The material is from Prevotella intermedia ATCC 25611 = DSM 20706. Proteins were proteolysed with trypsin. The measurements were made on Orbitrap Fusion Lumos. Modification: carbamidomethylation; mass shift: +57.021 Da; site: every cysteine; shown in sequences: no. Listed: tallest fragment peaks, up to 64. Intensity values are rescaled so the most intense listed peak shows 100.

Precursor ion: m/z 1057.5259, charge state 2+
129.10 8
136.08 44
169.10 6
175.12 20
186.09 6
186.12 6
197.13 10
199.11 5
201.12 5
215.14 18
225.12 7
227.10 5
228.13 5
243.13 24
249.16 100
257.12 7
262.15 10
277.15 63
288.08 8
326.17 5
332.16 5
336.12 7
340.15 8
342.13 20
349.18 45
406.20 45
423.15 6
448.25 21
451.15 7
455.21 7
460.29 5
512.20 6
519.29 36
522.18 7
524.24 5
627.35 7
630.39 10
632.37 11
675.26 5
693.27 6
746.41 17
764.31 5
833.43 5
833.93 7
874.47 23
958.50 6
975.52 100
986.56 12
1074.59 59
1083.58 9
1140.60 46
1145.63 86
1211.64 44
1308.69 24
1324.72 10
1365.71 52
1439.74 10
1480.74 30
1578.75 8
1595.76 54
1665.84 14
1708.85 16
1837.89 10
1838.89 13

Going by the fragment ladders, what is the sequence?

The neutral mass of the precursor (m/z 1057.5259, 2+) is 2113.037 Da.

y ladder, read from the C-terminal end, beginning with water plus a proton (19.018):
y1 175.12: +156.10 = R
y2 262.15: +87.03 = S
y3 349.18: +87.03 = S
y4 448.25: +99.07 = V
y6 632.37: +184.12 = a mass that would fit A + L/I
y7 746.41: +114.04 = N
y8 874.47: +128.06 = Q
y9 975.52: +101.05 = T
y10 1074.59: +99.07 = V
y11 1145.63: +71.04 = A
y12 1308.69: +163.06 = Y
y13 1365.71: +57.02 = G
y14 1480.74: +115.03 = D
y16 1708.85: +228.11 = a mass that would fit D + L/I, or E + V, or M + P
y17 1837.89: +129.04 = E
Interval from the last y ion to the full peptide (MH+): 276.15 = a mass that would fit L/I + Y

b ladder, starting at 1.007 for a proton, read from the N-terminus:
b2 277.15: +276.14 = a mass that would fit L/I + Y
b3 406.20: +129.05 = E
b? 1595.76: +1189.56 = a gap (residues unknown)

From b 1595.76, y 632.37 and the neutral mass: 113.08 = L/I
From b 1595.76, y 448.25 and the neutral mass: 71.04 = A

Combined: {276.14}E{228.11}DGYAVTQNLAVSSR. These steps give only the mass of each gap. Leu and Ile weigh the same, so both are written L.

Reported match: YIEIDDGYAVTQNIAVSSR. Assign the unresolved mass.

276.14: YI, 276.147 by calculation
228.11: ID, 228.111 by calculation
Total: 2113.033 Da calculated, 2113.037 Da from the precursor.

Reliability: 99%
Assigned peaks: 136.08 (Imm-Y); 175.12 (y1); 201.12 (int VT); 215.14 (int IE-CO); 225.12 (int IE-H2O); 228.13 (int NI); 243.13 (int IE); 249.16 (a2); 262.15 (y2); 277.15 (b2); 288.08 (int DDG); 332.16 (y3-NH3); 336.12 (int DGY); 349.18 (y3); 406.20 (b3); 448.25 (y4); 451.15 (int DDGY); 632.37 (y6); 746.41 (y7); 874.47 (y8); 958.50 (y9-NH3); 975.52 (y9); 1074.59 (y10); 1145.63 (y11); 1308.69 (y12); 1365.71 (y13); 1480.74 (y14); 1595.76 (b14); 1708.85 (y16); 1837.89 (y17); 1838.89 (y17+i)